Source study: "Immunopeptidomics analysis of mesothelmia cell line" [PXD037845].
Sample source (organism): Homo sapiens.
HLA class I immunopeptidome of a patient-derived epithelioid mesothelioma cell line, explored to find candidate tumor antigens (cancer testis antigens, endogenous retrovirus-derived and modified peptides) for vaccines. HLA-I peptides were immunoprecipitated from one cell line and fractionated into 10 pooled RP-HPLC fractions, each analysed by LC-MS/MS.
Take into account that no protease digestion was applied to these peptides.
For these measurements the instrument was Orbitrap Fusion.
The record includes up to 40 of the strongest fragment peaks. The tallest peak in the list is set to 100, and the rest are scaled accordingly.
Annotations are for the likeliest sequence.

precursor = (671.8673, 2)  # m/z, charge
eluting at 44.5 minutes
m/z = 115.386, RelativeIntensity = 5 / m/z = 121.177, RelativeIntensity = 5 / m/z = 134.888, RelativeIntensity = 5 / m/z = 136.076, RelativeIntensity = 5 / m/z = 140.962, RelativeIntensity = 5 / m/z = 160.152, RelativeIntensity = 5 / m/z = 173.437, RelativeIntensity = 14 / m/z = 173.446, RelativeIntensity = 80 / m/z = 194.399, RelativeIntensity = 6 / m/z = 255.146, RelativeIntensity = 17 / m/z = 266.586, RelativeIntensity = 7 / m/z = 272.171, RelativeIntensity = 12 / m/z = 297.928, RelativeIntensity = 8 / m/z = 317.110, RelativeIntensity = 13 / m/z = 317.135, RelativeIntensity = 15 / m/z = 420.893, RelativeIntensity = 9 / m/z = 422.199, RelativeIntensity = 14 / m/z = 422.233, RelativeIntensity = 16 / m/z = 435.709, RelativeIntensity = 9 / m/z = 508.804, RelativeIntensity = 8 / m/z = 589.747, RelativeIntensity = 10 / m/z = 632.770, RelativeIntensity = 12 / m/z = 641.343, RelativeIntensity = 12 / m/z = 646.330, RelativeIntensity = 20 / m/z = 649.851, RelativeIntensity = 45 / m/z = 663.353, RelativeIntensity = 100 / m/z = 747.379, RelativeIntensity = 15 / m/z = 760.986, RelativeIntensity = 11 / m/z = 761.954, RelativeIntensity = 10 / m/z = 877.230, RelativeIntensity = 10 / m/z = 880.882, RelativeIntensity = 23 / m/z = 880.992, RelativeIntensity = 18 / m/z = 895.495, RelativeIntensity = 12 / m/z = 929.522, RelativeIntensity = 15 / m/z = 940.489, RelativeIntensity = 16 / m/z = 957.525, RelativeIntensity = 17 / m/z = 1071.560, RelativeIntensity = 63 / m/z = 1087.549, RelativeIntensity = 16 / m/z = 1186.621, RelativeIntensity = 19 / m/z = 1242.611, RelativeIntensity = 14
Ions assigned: 272.171: y_2 +PR | 940.489: y_8 | 1087.549: y_9 +F | 1186.621: y_10 +V | 646.330: b_5 | 747.379: b_6 +T | 957.525: b_8 +PI | 1071.560: b_9 +N | 255.146: y_2-NH3 | 929.522: a_8 | 663.353: p-NH3²⁺
Best hit: RVFNETPINPR
Estimated confidence: 99%
Modifications: none; Calculated mass: 1341.7153 Da; Mass error: +3.5 ppm; Protein match: Coatomer subunit gamma-1 (COPG1, Q9Y678); Location: 32-42